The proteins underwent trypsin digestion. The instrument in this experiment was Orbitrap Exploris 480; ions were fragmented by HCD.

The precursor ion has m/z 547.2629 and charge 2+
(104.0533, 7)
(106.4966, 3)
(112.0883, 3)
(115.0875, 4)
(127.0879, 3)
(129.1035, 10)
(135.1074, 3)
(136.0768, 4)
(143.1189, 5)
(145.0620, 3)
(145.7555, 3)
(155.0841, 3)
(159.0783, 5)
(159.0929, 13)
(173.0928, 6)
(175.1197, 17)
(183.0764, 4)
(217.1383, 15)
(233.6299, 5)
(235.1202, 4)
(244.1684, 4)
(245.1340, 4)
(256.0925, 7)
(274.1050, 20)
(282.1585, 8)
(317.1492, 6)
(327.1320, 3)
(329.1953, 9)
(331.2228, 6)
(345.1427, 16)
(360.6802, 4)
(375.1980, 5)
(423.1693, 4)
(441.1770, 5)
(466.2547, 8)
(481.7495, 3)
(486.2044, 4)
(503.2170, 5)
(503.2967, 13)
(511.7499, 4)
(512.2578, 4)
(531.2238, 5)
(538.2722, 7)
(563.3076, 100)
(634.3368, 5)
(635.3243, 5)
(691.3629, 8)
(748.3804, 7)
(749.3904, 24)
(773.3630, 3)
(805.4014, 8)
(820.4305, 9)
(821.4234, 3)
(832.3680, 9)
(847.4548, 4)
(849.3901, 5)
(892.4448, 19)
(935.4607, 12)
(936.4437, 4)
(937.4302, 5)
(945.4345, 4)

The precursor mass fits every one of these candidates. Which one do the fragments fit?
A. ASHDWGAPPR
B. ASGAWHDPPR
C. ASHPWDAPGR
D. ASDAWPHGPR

Answer D: ASDAWPHGPR. Matched fragment ions of the b and y series: 4 for A, 4 for B, 5 for C and 14 for D.

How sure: 0.90
Explained peaks: 175.1197 -> y1, 329.1953 -> y3, 466.2547 -> y4, 563.3076 -> y5, 282.1585 -> y5++, 749.3904 -> y6, 375.1980 -> y6++, 820.4305 -> y7, 935.4607 -> y8, 511.7499 -> y9++, 159.0783 -> b2, 274.1050 -> b3, 345.1427 -> b4, 531.2238 -> b5, 256.0925 -> b3-H2O, 327.1320 -> b4-H2O, 317.1492 -> a4, 127.0879 -> int(GP-CO), 155.0841 -> int(GP), 235.1202 -> int(PH), 112.0883 -> imm. R-NH3, 159.0929 -> imm. W